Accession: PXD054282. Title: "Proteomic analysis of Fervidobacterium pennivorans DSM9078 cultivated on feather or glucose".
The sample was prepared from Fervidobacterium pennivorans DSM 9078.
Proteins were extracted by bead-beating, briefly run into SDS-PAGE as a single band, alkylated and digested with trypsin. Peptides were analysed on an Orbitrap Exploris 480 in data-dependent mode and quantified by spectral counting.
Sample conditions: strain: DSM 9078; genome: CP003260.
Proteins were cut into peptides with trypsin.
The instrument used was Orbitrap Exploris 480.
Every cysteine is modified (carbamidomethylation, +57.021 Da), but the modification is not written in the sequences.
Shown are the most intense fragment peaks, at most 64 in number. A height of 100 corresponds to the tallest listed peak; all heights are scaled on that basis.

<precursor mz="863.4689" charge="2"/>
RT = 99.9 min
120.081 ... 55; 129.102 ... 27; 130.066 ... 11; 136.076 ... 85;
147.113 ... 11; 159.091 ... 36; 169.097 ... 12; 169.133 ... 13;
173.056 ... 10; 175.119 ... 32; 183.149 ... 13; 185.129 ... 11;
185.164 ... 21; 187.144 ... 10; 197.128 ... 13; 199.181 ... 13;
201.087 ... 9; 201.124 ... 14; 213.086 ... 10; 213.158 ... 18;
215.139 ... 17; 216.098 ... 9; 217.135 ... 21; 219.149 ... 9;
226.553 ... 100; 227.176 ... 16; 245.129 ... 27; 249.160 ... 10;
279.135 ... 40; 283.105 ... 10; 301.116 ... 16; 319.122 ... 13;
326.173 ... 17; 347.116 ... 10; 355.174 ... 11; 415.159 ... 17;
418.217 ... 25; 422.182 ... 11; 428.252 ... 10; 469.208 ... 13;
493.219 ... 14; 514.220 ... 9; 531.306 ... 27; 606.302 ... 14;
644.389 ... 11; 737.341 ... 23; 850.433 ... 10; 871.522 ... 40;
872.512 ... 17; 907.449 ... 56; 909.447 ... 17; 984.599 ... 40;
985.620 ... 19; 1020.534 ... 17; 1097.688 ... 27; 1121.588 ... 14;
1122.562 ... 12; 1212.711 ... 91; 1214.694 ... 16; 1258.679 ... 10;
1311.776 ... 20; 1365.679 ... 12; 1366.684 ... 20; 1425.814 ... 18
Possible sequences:
1) DGQNVDLLNLLLGWR, probability 99%
Molecular formula: C77H124N22O23 | Bond coverage: 11 of 14 | Species: Fervidobacterium pennivorans | Measured neutral mass: 1724.923 Da | Stretches of unproven order: D1-G2, N9-L10, G13-W14
Explained peaks: 175.119 (y1) | 418.217 (y3) | 531.306 (y4) | 644.389 (y5) | 871.522 (y7) | 984.599 (y8) | 1097.688 (y9) | 1212.711 (y10) | 1311.776 (y11) | 1425.814 (y12) | 173.056 (b2) | 301.116 (b3) | 415.159 (b4) | 514.220 (b5) | 283.105 (b3-H2O) | 159.091 (immonium W)
Probable second peptide in the scan: VINTPGANSISVAELTIGLMIACSR, charge 3, m/z 863.12; its peaks: 213.158 (b2) | 422.182 (y3) | 428.252 (b4) | 493.219 (y4) | 606.302 (y5) | 737.341 (y6) | 850.433 (y7) | 907.449 (y8) | 1020.534 (y9) | 1121.588 (y10)